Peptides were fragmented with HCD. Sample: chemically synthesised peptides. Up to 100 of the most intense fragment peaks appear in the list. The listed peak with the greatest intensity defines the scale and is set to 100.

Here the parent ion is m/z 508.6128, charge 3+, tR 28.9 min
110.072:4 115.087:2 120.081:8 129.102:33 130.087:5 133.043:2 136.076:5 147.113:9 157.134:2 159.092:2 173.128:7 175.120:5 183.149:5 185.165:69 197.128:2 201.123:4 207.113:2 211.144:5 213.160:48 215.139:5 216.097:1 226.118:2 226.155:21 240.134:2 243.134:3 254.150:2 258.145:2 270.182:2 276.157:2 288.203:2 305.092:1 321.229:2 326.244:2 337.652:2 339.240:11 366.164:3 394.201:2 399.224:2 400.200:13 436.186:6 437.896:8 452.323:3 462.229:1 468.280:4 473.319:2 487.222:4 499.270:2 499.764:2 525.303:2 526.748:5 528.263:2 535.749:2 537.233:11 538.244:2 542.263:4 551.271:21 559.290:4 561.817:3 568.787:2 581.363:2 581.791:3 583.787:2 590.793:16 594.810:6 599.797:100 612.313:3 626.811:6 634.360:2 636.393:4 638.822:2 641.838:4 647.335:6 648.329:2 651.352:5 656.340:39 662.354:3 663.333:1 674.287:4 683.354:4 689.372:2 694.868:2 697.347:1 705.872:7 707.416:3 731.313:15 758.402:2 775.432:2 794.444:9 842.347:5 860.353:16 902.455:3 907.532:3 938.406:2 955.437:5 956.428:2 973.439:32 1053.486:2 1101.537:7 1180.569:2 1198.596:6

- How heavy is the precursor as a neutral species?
  1522.817 Da, calculated as (m/z − 1.00728) × 3.

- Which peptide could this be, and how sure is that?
  1. LVLPKLEGHTC[+57.0215]EK (almost certain)

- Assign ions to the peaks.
  147.113 → y1
276.157 → y2
436.186 → y3
537.233 → y4
674.287 → y5
337.652 → y5²⁺
731.313 → y6
366.164 → y6²⁺
860.353 → y7
973.439 → y8
487.222 → y8²⁺
1101.537 → y9
551.271 → y9²⁺
1198.596 → y10
599.797 → y10²⁺
400.200 → y10³⁺
656.340 → y11²⁺
437.896 → y11³⁺
705.872 → y12²⁺
213.160 → b2
326.244 → b3
129.102 → y1-H2O
130.087 → y1-NH3
258.145 → y2-H2O
842.347 → y7-H2O
955.437 → y8-H2O
542.263 → y9-H2O²⁺
1180.569 → y10-H2O
590.793 → y10-H2O²⁺
647.335 → y11-H2O²⁺
185.165 → a2
183.149 → int(LP-CO)
211.144 → int(LP)
215.139 → int(LE-CO)
226.155 → int(PK)
243.134 → int(LE)
339.240 → int(LPK)
452.323 → int(LPKL)
468.280 → int(PKLE)
525.303 → int(PKLEG)
110.072 → immonium H
133.043 → immonium C(cam)